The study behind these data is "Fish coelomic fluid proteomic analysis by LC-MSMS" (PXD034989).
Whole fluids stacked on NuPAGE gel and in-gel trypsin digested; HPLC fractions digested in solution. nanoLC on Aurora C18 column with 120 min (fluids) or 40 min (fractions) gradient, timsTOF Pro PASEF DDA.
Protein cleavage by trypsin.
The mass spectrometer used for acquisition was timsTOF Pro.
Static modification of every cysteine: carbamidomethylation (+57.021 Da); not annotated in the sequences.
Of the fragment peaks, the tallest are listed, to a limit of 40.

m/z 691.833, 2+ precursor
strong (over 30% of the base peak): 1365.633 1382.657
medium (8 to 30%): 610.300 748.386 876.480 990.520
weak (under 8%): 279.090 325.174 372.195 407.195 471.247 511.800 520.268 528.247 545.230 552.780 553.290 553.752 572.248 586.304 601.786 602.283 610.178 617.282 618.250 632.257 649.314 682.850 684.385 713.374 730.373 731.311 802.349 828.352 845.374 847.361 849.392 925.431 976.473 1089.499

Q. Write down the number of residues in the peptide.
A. 11 residues.

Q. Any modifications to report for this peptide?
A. Negative.

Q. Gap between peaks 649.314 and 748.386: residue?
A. Between the peaks lies a gap of 99.072, matching valine (V), for which the residue mass is 99.068.

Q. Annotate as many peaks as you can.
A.
407.20  y3
520.27  y4
649.31  y5
748.39  y6
876.48  y7
990.52  y8
552.78  y9++
610.30  y10++
976.47  b8
730.37  y6-H2O
601.79  y10-NH3++
618.25  b5-NH3
845.37  b7-H2O
1382.66  prec
602.28  y10-NH3++ M+1

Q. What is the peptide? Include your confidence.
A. {"YDNNKVELEMK": "very high, 99%"}

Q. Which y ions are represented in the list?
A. y3, y4, y5, y6, y7, y8, y9 and y10.

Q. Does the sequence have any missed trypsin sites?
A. Yes: after K5 (1 in all).

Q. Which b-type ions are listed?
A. b8.

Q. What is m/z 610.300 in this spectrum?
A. Assignment for m/z 610.300: y10++, i.e. the last 10 residues (DNNKVELEMK), charge 2+.